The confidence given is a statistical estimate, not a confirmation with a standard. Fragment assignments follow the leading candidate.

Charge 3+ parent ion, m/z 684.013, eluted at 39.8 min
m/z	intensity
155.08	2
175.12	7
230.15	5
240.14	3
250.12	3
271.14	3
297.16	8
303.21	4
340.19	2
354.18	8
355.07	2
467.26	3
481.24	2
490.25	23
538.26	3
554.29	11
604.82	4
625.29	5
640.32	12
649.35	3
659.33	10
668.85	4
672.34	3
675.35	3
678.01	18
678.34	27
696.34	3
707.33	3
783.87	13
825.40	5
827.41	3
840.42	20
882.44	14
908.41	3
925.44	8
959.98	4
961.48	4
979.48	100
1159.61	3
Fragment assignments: y9 = 979.48, precursor-NH3 3+ = 678.34, y9 2+ = 490.25, y15 2+ = 840.42, precursor-H2O 3+ = 678.01, y8 = 882.44, y14 2+ = 783.87, y10 2+ = 554.29, b2-NH3 = 354.18, b7-H2O = 925.44, y1 = 175.12, y5 = 625.29, int TK = 230.15, y11 2+ = 604.82, y12 2+ = 668.85, y16 2+ = 961.48, b3-NH3 = 467.26, y4 = 538.26, b5-H2O = 696.34, y9-H2O 2+ = 481.24, int PG = 155.08
Best match: QK[GG]LDDQTKPGSLSFSER
Certainty: high
Monoisotopic mass: 2049.0127 Da | Share of listed intensity explained: 78% | Bond coverage: 11 of 16 | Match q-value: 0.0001 | From protein: Runt-related transcription factor 1 (Runx1, Q03347) | Taxon: Mus musculus | Precursor neutral mass: 2049.017 Da | Order not shown by the fragments: G10-L12, F14-E16

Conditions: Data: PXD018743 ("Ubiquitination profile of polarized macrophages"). Sample from Mus musculus. The sample: material: macrophages; treatment: interleukin-4; extract: K-ε-GG ubiquitin remnant peptide enrichment. The protein sample was treated with trypsin for digestion. Instrument and fragmentation method: Q Exactive, HCD.